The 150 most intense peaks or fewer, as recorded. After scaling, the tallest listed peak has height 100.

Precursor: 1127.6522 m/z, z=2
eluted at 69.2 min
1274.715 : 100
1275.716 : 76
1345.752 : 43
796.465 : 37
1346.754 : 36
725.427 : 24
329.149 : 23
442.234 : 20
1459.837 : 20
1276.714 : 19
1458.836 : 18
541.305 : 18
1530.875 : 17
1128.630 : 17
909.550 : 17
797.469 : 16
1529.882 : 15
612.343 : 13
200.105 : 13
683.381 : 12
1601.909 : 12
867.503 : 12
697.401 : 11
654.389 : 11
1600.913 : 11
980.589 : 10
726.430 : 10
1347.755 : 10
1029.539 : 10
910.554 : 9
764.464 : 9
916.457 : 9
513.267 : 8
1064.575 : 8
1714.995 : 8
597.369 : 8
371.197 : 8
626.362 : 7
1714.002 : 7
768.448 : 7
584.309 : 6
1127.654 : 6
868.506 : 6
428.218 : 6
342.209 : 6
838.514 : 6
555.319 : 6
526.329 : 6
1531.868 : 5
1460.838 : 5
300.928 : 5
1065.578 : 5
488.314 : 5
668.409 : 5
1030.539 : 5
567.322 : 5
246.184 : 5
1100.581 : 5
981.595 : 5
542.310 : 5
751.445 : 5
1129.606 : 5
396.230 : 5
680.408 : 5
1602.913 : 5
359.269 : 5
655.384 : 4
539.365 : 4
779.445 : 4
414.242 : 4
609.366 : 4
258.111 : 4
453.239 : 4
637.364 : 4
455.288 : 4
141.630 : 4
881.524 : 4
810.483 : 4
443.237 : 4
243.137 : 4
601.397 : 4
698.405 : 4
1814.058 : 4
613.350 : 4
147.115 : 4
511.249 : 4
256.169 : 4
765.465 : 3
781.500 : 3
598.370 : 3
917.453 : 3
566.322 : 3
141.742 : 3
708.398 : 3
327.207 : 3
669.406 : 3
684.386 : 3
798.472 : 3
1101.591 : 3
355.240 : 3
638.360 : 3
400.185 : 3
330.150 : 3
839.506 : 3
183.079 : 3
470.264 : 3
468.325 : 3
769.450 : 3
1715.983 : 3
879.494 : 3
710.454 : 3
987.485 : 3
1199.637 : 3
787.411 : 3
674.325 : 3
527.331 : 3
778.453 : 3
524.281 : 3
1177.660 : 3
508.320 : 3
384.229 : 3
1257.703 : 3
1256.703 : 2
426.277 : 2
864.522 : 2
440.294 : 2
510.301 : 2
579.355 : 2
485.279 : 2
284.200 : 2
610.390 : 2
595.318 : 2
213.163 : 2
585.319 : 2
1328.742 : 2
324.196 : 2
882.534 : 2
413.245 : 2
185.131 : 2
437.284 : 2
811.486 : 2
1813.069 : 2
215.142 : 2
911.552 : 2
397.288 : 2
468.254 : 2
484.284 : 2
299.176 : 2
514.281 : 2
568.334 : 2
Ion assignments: y1 147.115; b2-NH3 183.079; internal LA 185.131; b2 200.105; internal IV 213.163; internal EI-CO 215.142; internal EI 243.137; y2 246.184; internal LAA 256.169; internal QE 258.111; internal VLA 284.200; internal LGQ 299.176; internal EIV-H2O 324.196; internal AALA 327.207; b3 329.149; b3 isotope 330.150; internal EIV 342.209; internal VLAA 355.240; y3 359.269; internal QEI 371.197; internal PLGQ 396.230; internal IVLA 397.288; a4 414.242; b4 442.234; b4 isotope 443.237; internal QEIV 470.264; y4 488.314; b5-NH3 524.281; b5 541.305; b5 isotope 542.310; y5 601.397; b6-NH3 637.364; b6 654.389; internal PLGQDY 674.325; b7-NH3 708.398; b7 725.427; b7 isotope 726.430; y6 764.464; y6 isotope 765.465; b8-H2O 778.453; b8-NH3 779.445; b8 796.465; b8 isotope 797.469; b8 2nd isotope 798.472; y7 879.494; b9 909.550; b9 isotope 910.554; b9 2nd isotope 911.552; b10 980.589; b10 isotope 981.595; y9 1064.575; y9 isotope 1065.578; p^2 1127.654; y10 1177.660; y11-H2O 1256.703; y11-H2O isotope 1257.703; y11 1274.715; y11 isotope 1275.716; y11 2nd isotope 1276.714; y12 1345.752; y12 isotope 1346.754; y12 2nd isotope 1347.755; y13 1458.836; y13 isotope 1459.837; y13 2nd isotope 1460.838; y14 1529.882; y14 isotope 1530.875; y14 2nd isotope 1531.868; y15 1600.913; y15 isotope 1601.909; y15 2nd isotope 1602.913; y16 1714.002; y16 isotope 1714.995; y17 1813.069; y17 isotope 1814.058
ID: AQEIVLAALAPLGQDYLEIVK (99%)
PTMs: none
Calculated monoisotopic mass: 2253.2620 Da
Share of listed intensity explained: 70%
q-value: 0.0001
Organism: Leuconostoc gasicomitatum
Measured neutral mass: 2253.290 Da

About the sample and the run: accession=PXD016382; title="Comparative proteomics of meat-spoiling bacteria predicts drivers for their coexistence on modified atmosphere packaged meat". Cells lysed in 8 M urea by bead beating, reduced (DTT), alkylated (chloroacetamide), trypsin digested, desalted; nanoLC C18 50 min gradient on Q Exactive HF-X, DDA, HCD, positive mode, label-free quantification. Recorded for this sample: material: bacterial cells; medium: meat simulation medium; time: exponential growth phase. Digested with trypsin. Data were collected with HCD fragmentation on Q Exactive HF-X.